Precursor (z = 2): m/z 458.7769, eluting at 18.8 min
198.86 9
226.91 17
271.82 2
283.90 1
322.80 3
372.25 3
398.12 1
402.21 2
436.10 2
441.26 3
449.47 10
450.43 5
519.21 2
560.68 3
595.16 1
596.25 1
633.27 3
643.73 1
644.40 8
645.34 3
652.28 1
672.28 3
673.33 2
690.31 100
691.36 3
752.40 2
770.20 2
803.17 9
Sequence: LLGNGTLTK
Conf.: 0.99
Modified residues: none
Formula: C40H73N11O13
Precursor mass error: +0.3 ppm
Intensity explained: 80%
Backbone bonds with an ion: 5 of 8
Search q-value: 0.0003
Protein's organism: Akkermansia muciniphila
Observed mass: 915.539 Da
Residues the ladder does not order: G5-T8
Peak labels: 198.86: a2+, 226.91: b2+, 398.12: b4+, 402.21: y8++, 449.47: p-H2O++, 519.21: y5+, 633.27: y6+, 672.28: y7-H2O+, 690.31: y7+, 691.36: y7+ 13C, 770.20: b8+, 803.17: y8+

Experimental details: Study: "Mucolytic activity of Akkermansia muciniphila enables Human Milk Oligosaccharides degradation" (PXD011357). This one is from Akkermansia muciniphila ATCC BAA-835. Experimental condition: strain: Muc T (ATCC BAA-835); material: cells; genotype: wild type; medium: basal medium with 0.5% purified mucin; time: 15 h. Proteins were digested with trypsin. The mass spectrometer used was LTQ Orbitrap, with CID as the fragmentation method. Fragment m/z values are accurate only to about 0.5.